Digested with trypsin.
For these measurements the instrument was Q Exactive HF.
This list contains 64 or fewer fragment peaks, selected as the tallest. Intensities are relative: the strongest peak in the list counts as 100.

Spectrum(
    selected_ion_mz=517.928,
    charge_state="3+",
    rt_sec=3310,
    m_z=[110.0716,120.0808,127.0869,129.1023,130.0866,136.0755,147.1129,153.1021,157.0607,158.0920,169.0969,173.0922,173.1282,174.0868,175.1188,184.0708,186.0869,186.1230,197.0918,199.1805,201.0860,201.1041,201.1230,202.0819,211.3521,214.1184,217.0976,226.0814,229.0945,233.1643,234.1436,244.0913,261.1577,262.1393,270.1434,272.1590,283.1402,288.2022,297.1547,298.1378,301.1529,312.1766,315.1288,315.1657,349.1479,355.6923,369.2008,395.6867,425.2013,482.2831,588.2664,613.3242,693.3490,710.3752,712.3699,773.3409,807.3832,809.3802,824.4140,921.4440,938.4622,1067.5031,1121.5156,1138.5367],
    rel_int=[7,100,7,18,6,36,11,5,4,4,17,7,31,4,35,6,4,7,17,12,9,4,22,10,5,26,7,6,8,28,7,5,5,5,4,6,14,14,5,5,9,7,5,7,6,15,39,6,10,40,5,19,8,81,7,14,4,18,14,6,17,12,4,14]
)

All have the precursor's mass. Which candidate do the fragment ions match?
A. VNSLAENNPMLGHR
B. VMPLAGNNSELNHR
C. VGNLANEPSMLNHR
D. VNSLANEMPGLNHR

Answer: A

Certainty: very strong, 99%
Peak assignments: 175.1188 = y1; 312.1766 = y2; 369.2008 = y3; 482.2831 = y4; 613.3242 = y5; 710.3752 = y6; 355.6923 = y6++; 824.4140 = y7; 938.4622 = y8; 1067.5031 = y9; 1138.5367 = y10; 214.1184 = b2; 301.1529 = b3; 158.0920 = y1-NH3; 693.3490 = y6-NH3; 1121.5156 = y10-NH3; 197.0918 = b2-NH3; 283.1402 = b3-H2O; 921.4440 = b9-H2O; 186.1230 = a2; 173.0922 = internal AE-CO; 173.1282 = internal SL-CO; 174.0868 = internal NS-CO; 184.0708 = internal NS-H2O; 201.0860 = internal AE; 201.1230 = internal SL; 202.0819 = internal NS; 226.0814 = internal EN-H2O; 229.0945 = internal NN; 244.0913 = internal EN; 272.1590 = internal SLA; 297.1547 = internal NSL-H2O; 315.1288 = internal AEN; 315.1657 = internal NSL; 110.0716 = immonium H